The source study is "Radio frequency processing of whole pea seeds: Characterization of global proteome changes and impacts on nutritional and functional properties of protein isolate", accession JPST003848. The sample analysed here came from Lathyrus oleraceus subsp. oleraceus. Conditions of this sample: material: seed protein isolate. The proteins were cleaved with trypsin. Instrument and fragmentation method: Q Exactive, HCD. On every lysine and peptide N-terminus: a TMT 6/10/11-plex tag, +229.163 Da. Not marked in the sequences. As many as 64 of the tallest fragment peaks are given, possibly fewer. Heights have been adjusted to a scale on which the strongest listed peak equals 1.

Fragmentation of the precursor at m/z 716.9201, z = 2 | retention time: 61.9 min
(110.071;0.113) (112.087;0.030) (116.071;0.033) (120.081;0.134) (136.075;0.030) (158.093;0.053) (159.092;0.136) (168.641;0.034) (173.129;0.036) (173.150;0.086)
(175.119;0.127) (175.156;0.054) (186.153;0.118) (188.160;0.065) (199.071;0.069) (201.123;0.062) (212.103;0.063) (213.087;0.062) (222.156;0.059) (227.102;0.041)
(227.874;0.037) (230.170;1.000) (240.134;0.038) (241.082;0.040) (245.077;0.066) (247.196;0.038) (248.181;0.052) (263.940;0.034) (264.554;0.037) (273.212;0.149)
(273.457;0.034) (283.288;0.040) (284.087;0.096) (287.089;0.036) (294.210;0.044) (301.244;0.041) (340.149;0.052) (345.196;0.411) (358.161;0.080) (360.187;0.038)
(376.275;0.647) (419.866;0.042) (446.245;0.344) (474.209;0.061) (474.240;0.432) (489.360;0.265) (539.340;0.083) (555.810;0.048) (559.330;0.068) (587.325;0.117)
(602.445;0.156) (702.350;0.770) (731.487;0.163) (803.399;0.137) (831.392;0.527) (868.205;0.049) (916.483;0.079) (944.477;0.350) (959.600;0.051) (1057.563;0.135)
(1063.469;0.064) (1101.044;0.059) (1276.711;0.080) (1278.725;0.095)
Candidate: DELDELIK (low); else DEIDEIIK (low)
These differ only by I and L, which have the same mass.
What each peak is, assuming the first:
y1 376.275
y2 489.360
y3 602.445
y4 731.487
y6 959.600
b1 345.196
b2 474.240
b3 587.325
b4 702.350
b5 831.392
b6 944.477
b7 1057.563
a2 446.245
a3 559.330
a5 803.399
a6 916.483
int DE 245.077
int ELD-H2O 340.149
int ELD 358.161
tag ion 230.170